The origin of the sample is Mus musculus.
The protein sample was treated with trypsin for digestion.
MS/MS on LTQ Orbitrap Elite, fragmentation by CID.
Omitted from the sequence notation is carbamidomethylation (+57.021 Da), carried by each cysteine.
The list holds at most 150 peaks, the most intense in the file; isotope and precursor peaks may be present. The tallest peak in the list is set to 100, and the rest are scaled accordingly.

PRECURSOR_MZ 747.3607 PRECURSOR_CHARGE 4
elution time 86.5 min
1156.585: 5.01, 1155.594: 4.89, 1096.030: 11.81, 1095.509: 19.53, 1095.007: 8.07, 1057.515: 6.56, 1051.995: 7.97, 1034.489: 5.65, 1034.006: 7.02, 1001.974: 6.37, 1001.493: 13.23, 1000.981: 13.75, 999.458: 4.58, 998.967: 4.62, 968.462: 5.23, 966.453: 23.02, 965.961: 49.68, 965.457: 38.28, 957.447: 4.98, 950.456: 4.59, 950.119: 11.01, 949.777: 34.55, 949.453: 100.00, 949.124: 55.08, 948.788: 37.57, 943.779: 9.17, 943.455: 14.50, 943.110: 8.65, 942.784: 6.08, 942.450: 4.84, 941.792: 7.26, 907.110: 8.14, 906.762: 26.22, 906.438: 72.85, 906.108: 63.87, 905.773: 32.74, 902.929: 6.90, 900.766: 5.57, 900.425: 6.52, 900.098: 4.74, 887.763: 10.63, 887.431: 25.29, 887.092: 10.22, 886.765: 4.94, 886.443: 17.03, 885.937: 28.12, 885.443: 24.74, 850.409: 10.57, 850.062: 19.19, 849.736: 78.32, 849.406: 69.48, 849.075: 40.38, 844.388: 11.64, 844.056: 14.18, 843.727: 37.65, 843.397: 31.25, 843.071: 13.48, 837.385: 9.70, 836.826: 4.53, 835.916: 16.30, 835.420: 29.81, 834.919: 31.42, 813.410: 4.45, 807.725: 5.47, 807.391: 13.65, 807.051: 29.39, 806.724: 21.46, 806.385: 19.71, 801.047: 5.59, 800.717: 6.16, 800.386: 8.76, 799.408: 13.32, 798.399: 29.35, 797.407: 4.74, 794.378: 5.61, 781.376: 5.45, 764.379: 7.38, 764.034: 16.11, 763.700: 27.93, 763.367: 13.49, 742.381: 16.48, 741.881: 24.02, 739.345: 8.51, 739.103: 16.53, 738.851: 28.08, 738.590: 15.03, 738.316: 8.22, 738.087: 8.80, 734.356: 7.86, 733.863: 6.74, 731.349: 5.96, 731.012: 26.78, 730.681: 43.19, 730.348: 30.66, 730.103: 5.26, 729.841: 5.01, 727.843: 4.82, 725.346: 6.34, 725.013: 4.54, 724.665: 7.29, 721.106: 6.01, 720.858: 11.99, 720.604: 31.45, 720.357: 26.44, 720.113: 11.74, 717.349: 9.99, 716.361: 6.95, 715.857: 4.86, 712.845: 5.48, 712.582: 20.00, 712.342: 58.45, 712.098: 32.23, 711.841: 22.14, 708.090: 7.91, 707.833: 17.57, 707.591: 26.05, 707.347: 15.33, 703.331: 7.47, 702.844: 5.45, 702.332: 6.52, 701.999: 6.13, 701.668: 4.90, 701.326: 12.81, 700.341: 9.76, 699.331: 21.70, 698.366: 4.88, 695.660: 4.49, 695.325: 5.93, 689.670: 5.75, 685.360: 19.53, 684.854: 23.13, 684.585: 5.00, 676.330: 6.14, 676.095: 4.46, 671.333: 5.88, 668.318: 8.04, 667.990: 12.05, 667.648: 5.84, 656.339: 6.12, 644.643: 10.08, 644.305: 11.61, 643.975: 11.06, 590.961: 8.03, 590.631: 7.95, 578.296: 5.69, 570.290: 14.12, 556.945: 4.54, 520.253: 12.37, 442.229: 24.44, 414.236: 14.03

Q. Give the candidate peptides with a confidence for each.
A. AAEGIQEVSTACTWNGRPCSLSVHIDK - near certain, 99%

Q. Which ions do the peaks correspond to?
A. y10 (1155.594); y10^2+ (578.296); y11^2+ (656.339); y12^2+ (684.854); y13^2+ (741.881); y14^2+ (834.919); y14^3+ (556.945); y15^3+ (590.631); y16^2+ (965.457); y16^3+ (643.975); y17^2+ (1000.981); y17^3+ (667.648); y18^3+ (701.326); y19^2+ (1095.007); y19^3+ (730.348); y20^3+ (763.367); y21^3+ (806.385); y22^3+ (849.075); y23^3+ (886.765); y24^3+ (905.773); y25^3+ (948.788); y25^4+ (711.841); b5 (442.229); b6 (570.290); b7 (699.331); b8 (798.399); b9 (885.443); b11 (1057.515); b8-NH3 (781.376); b10-H2O (968.462); a5 (414.236); a7 (671.333); internal PCSLSV (644.305); y15^3+ isotope (590.961); y12^2+ isotope (685.360); b7 isotope (700.341); y25^4+ isotope (712.098); y25^4+ 2nd isotope (712.342); y19^3+ isotope (730.681); y19^3+ 2nd isotope (731.012); y19^3+ 3rd isotope (731.349); y13^2+ isotope (742.381); y20^3+ isotope (763.700); y20^3+ 2nd isotope (764.034); b8 isotope (799.408); y21^3+ isotope (806.724); y14^2+ isotope (835.420); y14^2+ 2nd isotope (835.916); y22^3+ isotope (849.406); y22^3+ 2nd isotope (849.736); b9 isotope (886.443); y23^3+ isotope (887.092); y23^3+ 2nd isotope (887.431); y23^3+ 3rd isotope (887.763); y24^3+ isotope (906.108); y24^3+ 2nd isotope (906.438); y25^3+ isotope (949.124); y25^3+ 2nd isotope (949.453); y16^2+ isotope (965.961); y19^2+ isotope (1095.509)